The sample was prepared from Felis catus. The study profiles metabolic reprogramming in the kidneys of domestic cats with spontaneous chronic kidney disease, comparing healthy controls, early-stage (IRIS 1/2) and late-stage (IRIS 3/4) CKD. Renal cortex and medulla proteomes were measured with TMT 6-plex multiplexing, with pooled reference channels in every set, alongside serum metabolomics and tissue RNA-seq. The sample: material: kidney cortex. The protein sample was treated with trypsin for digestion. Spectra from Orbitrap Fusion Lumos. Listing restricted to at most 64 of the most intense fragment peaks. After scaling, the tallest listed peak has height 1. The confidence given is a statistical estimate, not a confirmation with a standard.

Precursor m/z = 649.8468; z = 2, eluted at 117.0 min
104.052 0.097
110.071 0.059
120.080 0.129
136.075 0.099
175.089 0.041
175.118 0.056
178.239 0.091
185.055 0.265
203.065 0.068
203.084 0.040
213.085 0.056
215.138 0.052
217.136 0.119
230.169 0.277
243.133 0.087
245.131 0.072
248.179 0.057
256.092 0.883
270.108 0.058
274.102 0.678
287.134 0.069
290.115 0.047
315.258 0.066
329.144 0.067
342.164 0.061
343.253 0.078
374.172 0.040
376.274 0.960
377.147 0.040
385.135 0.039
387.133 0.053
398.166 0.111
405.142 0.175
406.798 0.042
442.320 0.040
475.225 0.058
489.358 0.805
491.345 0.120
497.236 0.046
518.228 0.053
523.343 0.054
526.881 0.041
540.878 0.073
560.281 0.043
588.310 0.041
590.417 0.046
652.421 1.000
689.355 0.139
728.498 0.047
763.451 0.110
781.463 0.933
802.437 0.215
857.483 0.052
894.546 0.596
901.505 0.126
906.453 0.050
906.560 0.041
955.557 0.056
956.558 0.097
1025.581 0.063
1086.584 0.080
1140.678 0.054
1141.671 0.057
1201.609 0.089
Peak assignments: y1 +K[+229.1629] at 376.274, y2 +L at 489.358, y3 +Y at 652.421, y4 +E at 781.463, y5 +L at 894.546, y6 +M at 1025.581, b2 +DS at 203.065, b3 +A at 274.102, b4 +M at 405.142, b5 +L at 518.228, y4-H2O at 763.451, b2-H2O at 185.055, b3-H2O at 256.092, b4-H2O at 387.133, a4 at 377.147, internal AM-CO at 175.089, internal AM at 203.084, internal LE-CO at 215.138, internal ML-CO at 217.136, internal LE at 243.133, internal ML at 245.131, internal SAM at 290.115, internal MLE at 374.172, immonium M at 104.052, immonium Y at 136.075, whole tag at 230.169
Top hit: DSAMLEYLK[+229.1629]
Confidence: high
Chemical formula: C55[13C]4H96N11[15N]O18S; Bonds covered: 7 of 8